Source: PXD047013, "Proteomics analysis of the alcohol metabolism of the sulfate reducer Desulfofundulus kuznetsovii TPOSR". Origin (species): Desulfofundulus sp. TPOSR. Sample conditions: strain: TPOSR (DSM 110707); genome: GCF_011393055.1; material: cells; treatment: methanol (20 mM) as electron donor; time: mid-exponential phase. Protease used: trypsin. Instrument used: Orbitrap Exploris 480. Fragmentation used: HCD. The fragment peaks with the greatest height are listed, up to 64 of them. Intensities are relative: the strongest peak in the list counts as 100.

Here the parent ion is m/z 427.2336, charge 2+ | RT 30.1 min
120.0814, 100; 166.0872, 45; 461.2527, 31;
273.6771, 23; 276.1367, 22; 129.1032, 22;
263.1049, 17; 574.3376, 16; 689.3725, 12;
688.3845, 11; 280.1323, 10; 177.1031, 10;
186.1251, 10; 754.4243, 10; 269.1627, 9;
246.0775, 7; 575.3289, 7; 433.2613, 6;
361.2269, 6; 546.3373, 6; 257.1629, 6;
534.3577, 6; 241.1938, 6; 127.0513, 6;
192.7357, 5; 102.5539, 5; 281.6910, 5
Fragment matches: 120.0814 = immonium F; 166.0872 = y1; 186.1251 = b2; 257.1629 = b3; 263.1049 = y2-NH3; 276.1367 = internal-AGF; 280.1323 = y2; 433.2613 = a5; 461.2527 = b5; 574.3376 = b6; 688.3845 = b7
Peptide: GKAGFINF
Confidence: very strong, 99%
Modifications: none; Formula: C41H60N10O10; Calculated monoisotopic mass: 852.4494 Da; Mass error: +3.8 ppm; Bonds covered: 5 of 7; Neutral mass: 852.453 Da; Residues the ladder does not order: G1-K2, G4-F5